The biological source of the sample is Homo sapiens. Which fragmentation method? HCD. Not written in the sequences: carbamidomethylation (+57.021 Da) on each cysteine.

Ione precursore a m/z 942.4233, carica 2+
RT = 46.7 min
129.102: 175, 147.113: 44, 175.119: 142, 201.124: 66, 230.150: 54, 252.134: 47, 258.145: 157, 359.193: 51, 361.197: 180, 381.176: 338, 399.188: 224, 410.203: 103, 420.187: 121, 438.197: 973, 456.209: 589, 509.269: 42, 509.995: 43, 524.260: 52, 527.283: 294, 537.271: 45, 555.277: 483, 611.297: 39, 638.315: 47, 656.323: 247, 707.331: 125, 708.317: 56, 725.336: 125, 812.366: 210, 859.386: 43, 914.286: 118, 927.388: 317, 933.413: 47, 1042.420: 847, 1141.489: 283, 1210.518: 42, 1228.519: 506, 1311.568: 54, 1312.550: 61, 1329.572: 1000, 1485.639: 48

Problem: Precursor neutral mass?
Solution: 1882.832 Da, found by subtracting 1.00728 from the m/z and multiplying the difference by 2.

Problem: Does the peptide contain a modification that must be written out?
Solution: Modified: yes (cyclisation to pyroglutamate on the N-terminus).

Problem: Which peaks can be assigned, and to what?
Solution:
175.119: y1
201.124: VT internal
258.145: VTG internal
359.193: TGVT internal
361.197: y2
381.176: b4-H2O
399.188: b4
438.197: b5-H2O
456.209: b5
524.260: y3
527.283: a6
537.271: b6-H2O
555.277: b6
611.297: y4
638.315: b7-H2O
656.323: b7
707.331: y5-H2O
708.317: y5-NH3
725.336: y5
812.366: y6
927.388: y7
933.413: p-H2O++
1042.420: y8
1141.489: y9
1210.518: y10-H2O
1228.519: y10
1311.568: y11-H2O
1312.550: y11-NH3
1329.572: y11

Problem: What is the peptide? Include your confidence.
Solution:
1. [Gln->pyro-Glu]-QSVTGVTSVDDSNSYWR	0.99

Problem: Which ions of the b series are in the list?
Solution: b4, b5, b6 and b7.